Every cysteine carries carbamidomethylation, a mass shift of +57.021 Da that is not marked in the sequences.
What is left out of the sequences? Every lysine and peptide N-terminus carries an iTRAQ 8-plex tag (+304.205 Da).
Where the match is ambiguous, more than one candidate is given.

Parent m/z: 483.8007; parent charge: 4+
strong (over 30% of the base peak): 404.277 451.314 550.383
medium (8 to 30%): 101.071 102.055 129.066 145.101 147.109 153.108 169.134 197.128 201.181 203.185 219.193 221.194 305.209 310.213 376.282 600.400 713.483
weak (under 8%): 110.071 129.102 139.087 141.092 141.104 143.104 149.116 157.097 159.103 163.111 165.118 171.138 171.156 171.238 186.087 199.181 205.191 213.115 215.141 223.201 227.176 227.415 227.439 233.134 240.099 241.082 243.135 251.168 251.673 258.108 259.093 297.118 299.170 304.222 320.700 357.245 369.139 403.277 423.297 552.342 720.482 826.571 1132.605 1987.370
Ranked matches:
#1 VPVLLEEQGIVK: 99%
Modified residues: only the fixed ones | Molecular formula: C75[13C]14H154N20[15N]2O24 | Calculated monoisotopic mass: 1931.1917 Da | Bonds covered: 7 of 11 | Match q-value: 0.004 | Protein's organism: Capra hircus | Neutral mass: 1931.174 Da
Peak labels:
101.071: immonium Q
102.055: immonium E
169.134: internal PV-28
186.087: internal QG
197.128: internal PV
199.181: internal LL-28
227.176: internal LL
258.108: internal EQ
299.170: internal QGI
305.209: tag ion
310.213: internal PVL
376.282: a1
404.277: b1
423.297: internal PVLL
451.314: y1
550.383: y2
600.400: b3
713.483: b4
720.482: y4
826.571: b5

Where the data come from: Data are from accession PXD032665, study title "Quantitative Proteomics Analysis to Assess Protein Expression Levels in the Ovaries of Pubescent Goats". Species: Capra hircus. Recorded for this sample: strain: Anhui white goat; material: ovary; itraq mix: prepubertal and pubertal ovaries. Proteolysis was carried out with trypsin. Run on Q Exactive HF.